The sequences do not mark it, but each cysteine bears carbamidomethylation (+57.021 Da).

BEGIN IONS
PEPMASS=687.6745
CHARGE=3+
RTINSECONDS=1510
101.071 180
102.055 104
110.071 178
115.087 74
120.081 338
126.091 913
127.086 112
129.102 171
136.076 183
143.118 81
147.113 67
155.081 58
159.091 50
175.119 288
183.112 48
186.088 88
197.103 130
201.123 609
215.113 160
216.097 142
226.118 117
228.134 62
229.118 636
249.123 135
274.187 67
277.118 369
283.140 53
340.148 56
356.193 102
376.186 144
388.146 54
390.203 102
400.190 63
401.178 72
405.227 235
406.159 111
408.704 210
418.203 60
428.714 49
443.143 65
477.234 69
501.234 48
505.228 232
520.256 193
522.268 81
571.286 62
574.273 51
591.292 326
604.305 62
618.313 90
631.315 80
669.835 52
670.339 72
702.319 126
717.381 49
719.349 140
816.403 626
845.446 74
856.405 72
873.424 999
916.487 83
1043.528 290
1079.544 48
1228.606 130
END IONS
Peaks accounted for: 175.119 -> y1 | 274.187 -> y2 | 405.227 -> y3 | 520.256 -> y4 | 591.292 -> y5 | 719.349 -> y6 | 816.403 -> y7 | 408.704 -> y7(2+) | 873.424 -> y8 | 1043.528 -> y9 | 522.268 -> y9(2+) | 1228.606 -> y11 | 229.118 -> b2 | 376.186 -> b3 | 505.228 -> b4 | 618.313 -> b5 | 702.319 -> y6-NH3 | 400.190 -> y7-NH3(2+) | 856.405 -> y8-NH3 | 669.835 -> y12-H2O(2+) | 201.123 -> a2 | 477.234 -> a4 | 127.086 -> internal-GP-CO | 155.081 -> internal-GP | 186.088 -> internal-QG | 216.097 -> internal-SQ | 226.118 -> internal-PQ | 228.134 -> internal-K(ac)G | 249.123 -> internal-EF-CO | 277.118 -> internal-EF | 283.140 -> internal-GPQ | 356.193 -> internal-GQK(ac) | 390.203 -> internal-FEI | 401.178 -> internal-SQGQ | 406.159 -> internal-EFE | 101.071 -> immonium Q | 102.055 -> immonium E | 120.081 -> immonium F | 126.091 -> immonium K(ac)-NH3 | 143.118 -> immonium K(ac) | 670.339 -> y12-H2O(2+) isotope
Candidate: VEFEISQGQK(ac)GPQADMVR
Confidence: confident
Elemental formula: C88H141N25O30S; Intensity explained: 82%; Protein's organism: Streptomyces coelicolor; Precursor neutral mass: 2060.002 Da; Residues the ladder does not order: V1-E2, S6-Q7, G8-Q9

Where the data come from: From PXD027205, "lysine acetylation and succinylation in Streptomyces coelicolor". Taxonomy: Streptomyces coelicolor. The study maps lysine acetylation and succinylation in Streptomyces coelicolor and tests how deleting the sirtuin-type deacylases CobB1 and CobB2 changes them. Wild type was profiled for the acetylome, and wild type, ∆SccobB1 and ∆SccobB2 were quantified in three biological replicates after antibody enrichment of acetylated or succinylated peptides. Sample details: strain: M145; material: mycelium cells; medium: TSB with 50 mM glucose; time: log phase, 2 days. Enzymatic digestion was performed using trypsin. Instrument: Q Exactive HF-X (fragmentation by HCD).